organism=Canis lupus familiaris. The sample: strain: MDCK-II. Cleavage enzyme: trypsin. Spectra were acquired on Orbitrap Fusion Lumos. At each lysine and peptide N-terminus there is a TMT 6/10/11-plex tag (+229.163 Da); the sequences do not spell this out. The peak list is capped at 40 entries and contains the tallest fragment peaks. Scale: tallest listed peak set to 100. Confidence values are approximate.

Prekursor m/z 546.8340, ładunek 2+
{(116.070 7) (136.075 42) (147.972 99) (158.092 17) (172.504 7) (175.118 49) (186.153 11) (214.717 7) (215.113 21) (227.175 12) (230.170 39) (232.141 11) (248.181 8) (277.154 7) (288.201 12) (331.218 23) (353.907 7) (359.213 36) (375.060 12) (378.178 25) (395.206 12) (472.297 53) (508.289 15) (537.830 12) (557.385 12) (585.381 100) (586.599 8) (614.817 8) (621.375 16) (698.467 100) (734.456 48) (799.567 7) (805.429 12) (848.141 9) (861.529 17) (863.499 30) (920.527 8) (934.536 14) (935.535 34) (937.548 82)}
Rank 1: ELLLYGR
ID confidence: probable
Also possible: ELLIYGR - unlikely
Mass alone cannot separate the I and L versions.
Modifications: only the fixed ones
Monoisotopic mass: 1091.6542 Da
Bonds covered: 6 of 6
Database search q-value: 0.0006
Precursor neutral mass: 1091.653 Da
Stretches of unproven order: none
Fragment ions for the first candidate: [(175.12, "y1"), (232.14, "y2"), (395.21, "y3"), (508.29, "y4"), (621.38, "y5"), (734.46, "y6"), (359.21, "b1"), (472.30, "b2"), (585.38, "b3"), (698.47, "b4"), (861.53, "b5"), (158.09, "y1-NH3"), (215.11, "y2-NH3"), (378.18, "y3-NH3"), (331.22, "a1"), (557.39, "a3"), (537.83, "parent-H2O^2"), (227.18, "int LL"), (277.15, "int LY"), (136.08, "imm(Y)"), (230.17, "cleaved tag")]